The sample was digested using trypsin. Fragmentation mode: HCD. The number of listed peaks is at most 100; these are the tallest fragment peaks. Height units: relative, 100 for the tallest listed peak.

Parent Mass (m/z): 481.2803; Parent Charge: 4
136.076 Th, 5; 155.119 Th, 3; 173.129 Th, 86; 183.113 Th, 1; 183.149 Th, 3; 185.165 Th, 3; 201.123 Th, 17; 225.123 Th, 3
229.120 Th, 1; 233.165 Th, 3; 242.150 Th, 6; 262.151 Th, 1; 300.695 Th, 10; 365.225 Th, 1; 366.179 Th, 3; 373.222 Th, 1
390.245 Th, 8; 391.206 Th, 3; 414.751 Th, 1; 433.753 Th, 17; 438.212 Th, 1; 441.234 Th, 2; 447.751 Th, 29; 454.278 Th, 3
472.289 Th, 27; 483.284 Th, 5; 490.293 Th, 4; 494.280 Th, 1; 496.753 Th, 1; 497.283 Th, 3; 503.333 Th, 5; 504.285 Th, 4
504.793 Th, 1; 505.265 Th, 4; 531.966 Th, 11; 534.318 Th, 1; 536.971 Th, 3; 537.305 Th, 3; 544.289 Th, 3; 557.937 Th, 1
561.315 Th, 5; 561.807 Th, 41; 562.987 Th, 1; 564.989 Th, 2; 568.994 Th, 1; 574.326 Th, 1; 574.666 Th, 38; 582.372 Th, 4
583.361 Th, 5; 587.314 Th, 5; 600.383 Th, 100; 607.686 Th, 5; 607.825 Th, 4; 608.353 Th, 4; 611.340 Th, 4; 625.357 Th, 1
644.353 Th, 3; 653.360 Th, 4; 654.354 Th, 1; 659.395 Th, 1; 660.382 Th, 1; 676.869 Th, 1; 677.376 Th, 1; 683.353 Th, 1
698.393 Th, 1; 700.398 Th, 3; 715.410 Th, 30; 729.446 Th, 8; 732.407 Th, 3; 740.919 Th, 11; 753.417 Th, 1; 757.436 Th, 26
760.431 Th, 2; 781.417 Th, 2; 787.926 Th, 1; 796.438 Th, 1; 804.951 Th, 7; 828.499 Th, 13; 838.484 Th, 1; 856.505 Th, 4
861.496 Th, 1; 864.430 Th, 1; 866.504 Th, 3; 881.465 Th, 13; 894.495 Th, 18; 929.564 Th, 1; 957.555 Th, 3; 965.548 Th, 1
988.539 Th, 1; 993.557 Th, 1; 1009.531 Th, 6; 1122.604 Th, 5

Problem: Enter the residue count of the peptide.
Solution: Its length is 16 residues.

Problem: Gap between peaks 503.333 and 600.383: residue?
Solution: gap=97.050; residue=proline (P); residue mass=97.053

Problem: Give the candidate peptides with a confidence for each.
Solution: TVLQYRPVHIDPISRK, confident, 99%

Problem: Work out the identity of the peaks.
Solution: 390.245 (y3); 503.333 (y4); 600.383 (y5); 300.695 (y5++); 715.410 (y6); 828.499 (y7); 414.751 (y7++); 965.548 (y8); 483.284 (y8++); 659.395 (y11++); 740.919 (y12++); 494.280 (y12+++); 804.951 (y13++); 536.971 (y13+++); 861.496 (y14++); 574.666 (y14+++); 607.686 (y15+++); 201.123 (b2); 957.555 (b8); 373.222 (y3-NH3); 582.372 (y5-H2O); 583.361 (y5-NH3); 698.393 (y6-NH3); 732.407 (y12-NH3++); 796.438 (y13-NH3++); 183.113 (b2-H2O); 587.314 (b5-H2O); 653.360 (b11-NH3++); 173.129 (a2); 229.120 (ID internal); 242.150 (LQ internal); 366.179 (HID internal); 454.278 (PISR internal); 504.285 (VLQY internal); 561.315 (LQYR internal); 136.076 (imm Y); 537.305 (y13+++ isotope)